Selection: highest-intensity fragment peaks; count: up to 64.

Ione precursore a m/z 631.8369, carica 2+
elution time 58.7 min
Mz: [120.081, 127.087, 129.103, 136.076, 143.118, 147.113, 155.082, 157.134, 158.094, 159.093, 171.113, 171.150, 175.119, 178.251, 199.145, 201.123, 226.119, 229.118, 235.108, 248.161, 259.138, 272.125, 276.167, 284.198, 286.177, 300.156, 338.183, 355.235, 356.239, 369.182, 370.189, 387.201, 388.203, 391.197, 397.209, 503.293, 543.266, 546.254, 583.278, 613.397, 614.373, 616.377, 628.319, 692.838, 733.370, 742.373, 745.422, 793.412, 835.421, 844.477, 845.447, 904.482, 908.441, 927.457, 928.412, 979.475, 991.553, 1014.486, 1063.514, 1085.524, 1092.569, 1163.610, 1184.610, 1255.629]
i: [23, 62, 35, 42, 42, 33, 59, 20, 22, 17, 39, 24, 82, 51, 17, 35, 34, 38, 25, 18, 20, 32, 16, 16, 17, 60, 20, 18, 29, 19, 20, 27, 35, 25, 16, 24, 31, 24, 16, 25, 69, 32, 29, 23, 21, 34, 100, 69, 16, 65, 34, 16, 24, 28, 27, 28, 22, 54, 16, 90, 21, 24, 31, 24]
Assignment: AVLADPLYGN(deam)TK
Conf.: highly likely, 95%
Not ruled out: n/a
Mods: deamidation on N10 | Elemental formula: C57H91N13O19 | Precursor error: +3.0 ppm | Share of listed intensity explained: 21% | Cleavages seen: 7 of 11
Peak identities: 129.103 (y1-H2O), 136.076 (immonium Y), 143.118 (a2), 147.113 (y1), 171.113 (b2), 248.161 (y2), 284.198 (b3), 355.235 (b4), 388.203 (y7-H2O²⁺), 397.209 (y7²⁺), 583.278 (y5), 793.412 (y7), 908.441 (y8), 979.475 (y9), 1092.569 (y10)

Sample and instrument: The specimen is from Moorella thermoacetica ATCC 39073. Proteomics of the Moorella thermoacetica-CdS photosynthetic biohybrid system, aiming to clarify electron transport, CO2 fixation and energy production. The sample: strain: ATCC 39073. The protein sample was treated with trypsin for digestion. These are HCD spectra acquired on Orbitrap Fusion Lumos.